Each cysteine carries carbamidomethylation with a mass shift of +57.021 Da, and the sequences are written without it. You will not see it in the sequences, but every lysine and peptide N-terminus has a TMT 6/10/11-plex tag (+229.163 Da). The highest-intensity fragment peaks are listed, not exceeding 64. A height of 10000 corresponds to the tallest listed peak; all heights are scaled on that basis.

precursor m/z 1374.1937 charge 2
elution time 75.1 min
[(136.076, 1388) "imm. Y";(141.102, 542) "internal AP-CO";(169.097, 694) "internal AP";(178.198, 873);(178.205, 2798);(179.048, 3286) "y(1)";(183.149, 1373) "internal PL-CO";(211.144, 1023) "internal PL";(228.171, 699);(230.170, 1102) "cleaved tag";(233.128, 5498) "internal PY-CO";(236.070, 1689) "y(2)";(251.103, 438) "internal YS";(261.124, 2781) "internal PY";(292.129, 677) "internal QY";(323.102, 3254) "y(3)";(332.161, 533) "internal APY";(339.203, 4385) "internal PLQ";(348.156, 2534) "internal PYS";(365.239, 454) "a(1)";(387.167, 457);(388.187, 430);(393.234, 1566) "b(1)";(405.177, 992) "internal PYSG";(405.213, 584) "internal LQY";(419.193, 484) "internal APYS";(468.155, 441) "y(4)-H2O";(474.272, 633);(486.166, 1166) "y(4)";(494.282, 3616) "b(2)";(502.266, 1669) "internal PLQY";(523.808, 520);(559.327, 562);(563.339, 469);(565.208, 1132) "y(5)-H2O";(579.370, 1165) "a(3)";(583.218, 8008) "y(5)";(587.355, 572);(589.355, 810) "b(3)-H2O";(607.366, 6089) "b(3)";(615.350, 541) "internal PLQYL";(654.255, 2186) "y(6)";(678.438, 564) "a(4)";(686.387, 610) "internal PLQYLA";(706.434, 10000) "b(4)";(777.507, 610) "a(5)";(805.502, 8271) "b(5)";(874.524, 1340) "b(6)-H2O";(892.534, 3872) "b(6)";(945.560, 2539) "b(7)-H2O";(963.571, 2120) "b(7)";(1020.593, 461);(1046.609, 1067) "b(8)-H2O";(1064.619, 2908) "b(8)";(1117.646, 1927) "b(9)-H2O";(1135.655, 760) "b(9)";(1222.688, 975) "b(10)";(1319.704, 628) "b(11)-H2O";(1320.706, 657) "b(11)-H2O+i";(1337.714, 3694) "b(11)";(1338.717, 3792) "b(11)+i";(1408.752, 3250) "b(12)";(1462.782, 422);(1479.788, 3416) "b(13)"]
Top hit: YTIVVSATASDAAPLQYLAPYSGC
Probability correct: 99%
Other contenders: none found
Modified residues: only the fixed ones | Error: +0.1 ppm | Share of listed intensity explained: 93% | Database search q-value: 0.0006 | Taxon: Mus musculus | Observed mass: 2746.373 Da | Order taken from the database: P14-L18

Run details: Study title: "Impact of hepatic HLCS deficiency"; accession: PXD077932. Sample species: Mus musculus. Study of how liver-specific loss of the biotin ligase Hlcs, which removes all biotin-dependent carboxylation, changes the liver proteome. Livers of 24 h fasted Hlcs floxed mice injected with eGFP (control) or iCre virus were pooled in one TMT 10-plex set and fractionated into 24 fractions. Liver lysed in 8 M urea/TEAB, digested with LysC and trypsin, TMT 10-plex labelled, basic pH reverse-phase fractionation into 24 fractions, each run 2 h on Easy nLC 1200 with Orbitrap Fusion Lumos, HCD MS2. Sample conditions: run type: fraction series; material: liver; genotype: Hlcs floxed; time: 24 h fasted; tmt mix: eGFP-injected control and iCre-injected Hlcs liver knockout; fraction: 10. Digestion: trypsin. Tandem mass spectra were obtained on Orbitrap Fusion Lumos by means of HCD fragmentation.